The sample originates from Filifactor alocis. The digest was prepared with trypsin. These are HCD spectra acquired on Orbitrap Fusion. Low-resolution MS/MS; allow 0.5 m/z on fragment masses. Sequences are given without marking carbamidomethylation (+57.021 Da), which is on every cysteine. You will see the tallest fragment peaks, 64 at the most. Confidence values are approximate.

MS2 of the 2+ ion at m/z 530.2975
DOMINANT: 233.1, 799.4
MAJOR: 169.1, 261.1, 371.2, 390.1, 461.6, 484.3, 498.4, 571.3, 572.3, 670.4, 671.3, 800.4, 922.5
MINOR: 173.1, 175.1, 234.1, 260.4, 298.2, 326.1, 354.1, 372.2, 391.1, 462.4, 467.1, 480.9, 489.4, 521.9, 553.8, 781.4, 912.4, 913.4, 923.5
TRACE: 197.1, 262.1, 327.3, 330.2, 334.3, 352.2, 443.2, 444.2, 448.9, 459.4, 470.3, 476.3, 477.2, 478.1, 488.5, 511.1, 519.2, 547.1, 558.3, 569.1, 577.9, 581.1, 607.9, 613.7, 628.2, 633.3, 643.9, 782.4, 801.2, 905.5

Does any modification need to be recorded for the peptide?
Affirmative: oxidation on M1.

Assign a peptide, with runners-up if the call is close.
* M[Oxidation]IEVSIPVR (confidence 0.99)

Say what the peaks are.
{"y(1)": 175.1, "a(2)": 233.1, "b(2)": 261.1, "y(3)-NH3": 354.1, "y(3)": 371.2, "b(3)": 390.1, "b(3) isotope": 391.1, "y(4)": 484.3, "b(4)": 489.4, "y(5)": 571.3, "y(5) isotope": 572.3, "y(6)": 670.4, "y(7)-H2O": 781.4, "y(7)": 799.4, "y(7) isotope": 800.4, "y(8)": 912.4, "y(8) isotope": 913.4}

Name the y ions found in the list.
y1, y3, y4, y5, y6, y7 and y8.